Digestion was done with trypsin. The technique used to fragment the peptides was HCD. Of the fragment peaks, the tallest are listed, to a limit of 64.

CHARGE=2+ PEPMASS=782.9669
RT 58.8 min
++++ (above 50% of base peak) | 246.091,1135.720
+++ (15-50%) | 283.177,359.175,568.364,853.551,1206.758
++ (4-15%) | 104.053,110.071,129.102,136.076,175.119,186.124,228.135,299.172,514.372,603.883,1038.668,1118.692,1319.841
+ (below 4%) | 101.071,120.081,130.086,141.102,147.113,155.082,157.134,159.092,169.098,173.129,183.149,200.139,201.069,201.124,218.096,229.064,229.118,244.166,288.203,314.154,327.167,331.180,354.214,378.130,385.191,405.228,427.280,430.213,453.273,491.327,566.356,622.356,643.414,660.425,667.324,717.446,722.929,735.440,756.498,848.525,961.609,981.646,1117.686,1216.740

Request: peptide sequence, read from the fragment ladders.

The precursor ion at m/z 782.9669 carries charge 2+, so its neutral mass is 1563.919 Da.

y series from the C-terminal end, starting value H2O + H+ (19.018):
y1 175.119: +156.101 = R
y2 288.203: +113.084 = L/I
y4 514.372: +226.169 = possibly L/I + L/I
y5 643.414: +129.042 = E
y6 756.498: +113.084 = L/I
y7 853.551: +97.053 = P
y8 981.646: +128.095 = K
y9 1038.668: +57.022 = G
y10 1135.720: +97.052 = P
y11 1206.758: +71.038 = A
y12 1319.841: +113.083 = L/I
Intact peptide (MH+) less the final y ion: 245.09 = possibly M + N (order not shown)

With a proton (1.007) as the starting point, the b ladder from the N-terminus reads:
b2 246.091: +245.084 = possibly M + N (order not shown)
b3 359.175: +113.084 = L/I
b4 430.213: +71.038 = A

These steps get as far as {245.084}LAPGKPLE{226.169}LR, leaving the gaps open. L = Leu or Ile.

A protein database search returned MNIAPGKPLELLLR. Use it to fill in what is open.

The gap of 245.084 is MN, calculated 245.083.
The gap of 226.169 is LL, calculated 226.168.
The whole peptide comes to 1563.917 Da, against 1563.919 measured.

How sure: near certain
Fragment annotation:
imm(M)	104.053
internal AP-CO	141.102
internal PG	155.082
internal AP	169.098
y1	175.119
internal GK	186.124
internal NI-CO	200.139
a2	218.096
internal NI	228.135
b2-NH3	229.064
b2	246.091
internal PGK	283.177
y2	288.203
internal NIA	299.172
a3	331.180
internal APGK	354.214
b3	359.175
y7^2	427.280
b4	430.213
internal PLEL	453.273
y8^2	491.327
y4	514.372
internal PLELL	566.356
y10^2	568.364
y11^2	603.883
internal PGKPLE	622.356
y5	643.414
y12^2	660.425
y13^2	717.446
y6	756.498
y7	853.551
y8	981.646
y9	1038.668
y10-NH3	1118.692
y10	1135.720
y11	1206.758
y12	1319.841